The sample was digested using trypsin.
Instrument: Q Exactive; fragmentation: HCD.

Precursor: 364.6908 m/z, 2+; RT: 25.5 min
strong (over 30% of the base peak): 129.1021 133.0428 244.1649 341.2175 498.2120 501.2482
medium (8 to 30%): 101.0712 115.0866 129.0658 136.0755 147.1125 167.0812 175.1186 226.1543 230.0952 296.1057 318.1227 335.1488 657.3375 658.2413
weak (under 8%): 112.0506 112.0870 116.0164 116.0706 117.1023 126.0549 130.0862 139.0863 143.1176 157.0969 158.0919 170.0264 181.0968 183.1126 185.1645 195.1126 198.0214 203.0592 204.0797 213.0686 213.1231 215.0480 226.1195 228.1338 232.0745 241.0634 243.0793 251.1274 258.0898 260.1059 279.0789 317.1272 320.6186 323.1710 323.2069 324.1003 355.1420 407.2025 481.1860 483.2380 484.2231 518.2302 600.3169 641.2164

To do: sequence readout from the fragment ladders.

The neutral mass of the precursor (m/z 364.6908, 2+) is 727.367 Da.

Stepping through the y ions from the C-terminus, beginning from water plus a proton (19.018):
y1 147.1125: +128.0947 = K
y2 244.1649: +97.0524 = P
y3 341.2175: +97.0526 = P
y4 501.2482: +160.0307 = C(+57.02)
y5 600.3169: +99.0687 = V
y6 657.3375: +57.0206 = G
Beyond the last y ion, up to the whole peptide (MH+): 71.04 = A

b series, read from the N-terminus, beginning at a proton (1.007):
b 129.0658: +128.0585 = tentatively Q, or A + G, order unknown
b 228.1338: +99.0680 = V

Assigned peptide AGVC[Carbamidomethyl]PPK, theoretical mass 727.369 Da.

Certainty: 99%
Identified fragments:
341.2175  y3
244.1649  y2
133.0428  immonium C(cam)
129.1021  y1-H2O
501.2482  y4
657.3375  y6
147.1125  y1
129.0658  b2
226.1543  y2-H2O
101.0712  a2
484.2231  y4-NH3
483.2380  y4-H2O
130.0862  y1-NH3
317.1272  internal GVC[Carbamidomethyl]
323.2069  y3-H2O
251.1274  y4²⁺
600.3169  y5
355.1420  internal C[Carbamidomethyl]PP
228.1338  b3